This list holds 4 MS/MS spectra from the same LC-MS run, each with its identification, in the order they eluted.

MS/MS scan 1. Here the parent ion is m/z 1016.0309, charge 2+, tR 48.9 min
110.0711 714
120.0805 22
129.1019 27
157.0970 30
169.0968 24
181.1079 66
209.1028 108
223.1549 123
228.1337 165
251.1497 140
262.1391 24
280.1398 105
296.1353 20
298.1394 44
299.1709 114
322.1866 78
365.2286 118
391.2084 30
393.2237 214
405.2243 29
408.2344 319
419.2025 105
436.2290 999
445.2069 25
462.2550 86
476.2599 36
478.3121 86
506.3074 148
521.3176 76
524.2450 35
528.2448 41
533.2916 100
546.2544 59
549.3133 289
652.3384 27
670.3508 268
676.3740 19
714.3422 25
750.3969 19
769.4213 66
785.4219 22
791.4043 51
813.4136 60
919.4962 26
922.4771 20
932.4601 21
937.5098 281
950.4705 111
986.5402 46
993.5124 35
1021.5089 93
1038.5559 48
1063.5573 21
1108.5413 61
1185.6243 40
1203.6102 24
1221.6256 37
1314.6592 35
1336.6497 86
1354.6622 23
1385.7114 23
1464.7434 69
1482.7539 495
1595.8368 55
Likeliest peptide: [Carbamyl]-LAAHLPAEFTPAVHASLDK [0.99]
Bond coverage: 15 of 18
Fragment matches: 262.1391: y2, 462.2550: y4, 533.2916: y5, 670.3508: y6, 769.4213: y7, 937.5098: y9, 1038.5559: y10, 1185.6243: y11, 1314.6592: y12, 1385.7114: y13, 1482.7539: y14, 1595.8368: y15, 157.0970: b1, 228.1337: b2, 299.1709: b3, 436.2290: b4, 549.3133: b5, 993.5124: b9, 652.3384: y6-H2O, 919.4962: y9-H2O, 1464.7434: y14-H2O, 129.1019: a1, 408.2344: a4, 521.3176: a5, 169.0968: PA internal, 181.1079: AH-CO internal, 209.1028: AH internal, 223.1549: HL-CO internal, 251.1497: HL internal, 280.1398: AAH internal, 296.1353: HAS internal, 298.1394: PAE internal, 322.1866: AHL internal, 393.2237: AAHL internal, 405.2243: PAVH internal, 445.2069: PAEF internal, 476.2599: PAVHA internal, 546.2544: PAEFT internal, 110.0711: Imm-H, 120.0805: Imm-F

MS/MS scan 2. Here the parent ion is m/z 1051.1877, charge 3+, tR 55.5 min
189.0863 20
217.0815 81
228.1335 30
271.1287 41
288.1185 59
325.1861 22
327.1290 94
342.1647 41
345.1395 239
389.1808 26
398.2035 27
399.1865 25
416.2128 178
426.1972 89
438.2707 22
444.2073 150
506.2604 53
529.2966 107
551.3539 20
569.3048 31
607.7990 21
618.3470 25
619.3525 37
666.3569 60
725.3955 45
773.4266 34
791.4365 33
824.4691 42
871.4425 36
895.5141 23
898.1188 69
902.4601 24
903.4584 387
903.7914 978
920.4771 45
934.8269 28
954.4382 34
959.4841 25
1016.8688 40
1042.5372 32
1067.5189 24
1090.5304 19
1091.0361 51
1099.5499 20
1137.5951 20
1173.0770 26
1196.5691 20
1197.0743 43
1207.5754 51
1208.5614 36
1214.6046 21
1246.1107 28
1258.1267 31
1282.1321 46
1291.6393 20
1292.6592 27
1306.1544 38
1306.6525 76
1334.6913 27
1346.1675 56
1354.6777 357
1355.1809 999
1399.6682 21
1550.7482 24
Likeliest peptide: SEAGVPPGLFNVVQGGAATGQFLC[Carbamidomethyl]QHPDVAK [0.90]
Bond coverage: 11 of 30
Fragment matches: 529.2966: y5, 666.3569: y6, 954.4382: y8, 1067.5189: y9, 1214.6046: y10, 607.7990: y10^2, 1399.6682: y12, 1306.1544: y25^2, 1354.6777: y26^2, 217.0815: b2, 288.1185: b3, 345.1395: b4, 444.2073: b5, 1196.5691: y10-H2O, 1090.5304: y21-NH3^2, 1346.1675: y26-NH3^2, 327.1290: b4-H2O, 426.1972: b5-H2O, 189.0863: a2, 416.2128: a5, 228.1335: AGV internal, 325.1861: AGVP internal, 1306.6525: y25^2+i, 1355.1809: y26^2+i

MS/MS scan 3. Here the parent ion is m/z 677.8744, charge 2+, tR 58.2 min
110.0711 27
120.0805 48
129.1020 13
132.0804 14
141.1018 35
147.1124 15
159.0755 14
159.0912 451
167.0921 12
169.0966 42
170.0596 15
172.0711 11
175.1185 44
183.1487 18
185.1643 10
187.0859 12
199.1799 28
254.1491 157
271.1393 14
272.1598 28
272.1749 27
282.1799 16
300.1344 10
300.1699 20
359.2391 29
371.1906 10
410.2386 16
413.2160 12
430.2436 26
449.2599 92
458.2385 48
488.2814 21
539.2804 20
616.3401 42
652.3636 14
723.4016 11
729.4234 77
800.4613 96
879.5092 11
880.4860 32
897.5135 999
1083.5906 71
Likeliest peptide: ASLWPALQELAR [0.99]
Bond coverage: 9 of 11
Fragment matches: 175.1185: y1, 359.2391: y3, 488.2814: y4, 616.3401: y5, 729.4234: y6, 800.4613: y7, 897.5135: y8, 449.2599: y8^2, 1083.5906: y9, 159.0755: b2, 272.1598: b3, 458.2385: b4, 879.5092: y8-H2O, 880.4860: y8-NH3, 254.1491: b3-H2O, 430.2436: a4, 141.1018: PA-CO internal, 169.0966: PA internal, 272.1749: LW-CO internal, 282.1799: PAL internal, 300.1699: LW internal, 371.1906: LQE internal, 410.2386: PALQ internal, 539.2804: PALQE internal, 652.3636: PALQEL internal, 159.0912: Imm-W

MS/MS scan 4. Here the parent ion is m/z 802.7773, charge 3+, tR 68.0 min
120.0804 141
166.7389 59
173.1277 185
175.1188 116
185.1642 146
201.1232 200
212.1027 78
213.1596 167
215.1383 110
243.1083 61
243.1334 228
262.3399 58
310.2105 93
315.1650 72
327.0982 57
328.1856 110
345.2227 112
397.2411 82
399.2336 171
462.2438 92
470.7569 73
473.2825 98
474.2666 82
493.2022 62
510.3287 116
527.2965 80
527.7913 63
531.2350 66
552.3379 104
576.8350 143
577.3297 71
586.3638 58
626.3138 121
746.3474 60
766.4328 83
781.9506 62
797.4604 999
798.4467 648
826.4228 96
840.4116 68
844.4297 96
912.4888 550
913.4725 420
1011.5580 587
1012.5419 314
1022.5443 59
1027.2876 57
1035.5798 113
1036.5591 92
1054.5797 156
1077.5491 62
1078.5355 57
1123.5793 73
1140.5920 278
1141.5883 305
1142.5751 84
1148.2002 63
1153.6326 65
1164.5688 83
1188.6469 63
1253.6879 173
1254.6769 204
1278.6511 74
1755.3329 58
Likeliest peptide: TVNQ[Deamidated]SLLSPLVLEVDPNIQAVR [0.90]; else TVN[Deamidated]QSLLSPLVLEVDPNIQAVR [0.05]
The fragments leave the site open.
Bond coverage: 14 of 21
Fragment matches (first sequence): 175.1188: y1, 345.2227: y3, 473.2825: y4, 586.3638: y5, 797.4604: y7, 399.2336: y7^2, 912.4888: y8, 1011.5580: y9, 1140.5920: y10, 1253.6879: y11, 781.9506: y14^2, 201.1232: b2, 315.1650: b3, 531.2350: b5, 844.4297: b8, 1054.5797: b10, 1153.6326: b11, 1123.5793: y10-NH3, 626.3138: b6-H2O, 826.4228: b8-H2O, 1036.5591: b10-H2O, 173.1277: a2, 185.1642: LV-CO internal, 212.1027: PN internal, 213.1596: LV internal, 215.1383: LE-CO internal, 243.1334: LE internal, 310.2105: PLV internal, 397.2411: SPLV internal, 552.3379: PLVLE internal, 1141.5883: y10+i

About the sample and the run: The sample is from Homo sapiens. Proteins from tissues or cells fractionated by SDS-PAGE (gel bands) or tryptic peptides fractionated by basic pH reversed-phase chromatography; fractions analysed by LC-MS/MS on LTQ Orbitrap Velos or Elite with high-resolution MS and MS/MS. Fragmented by HCD.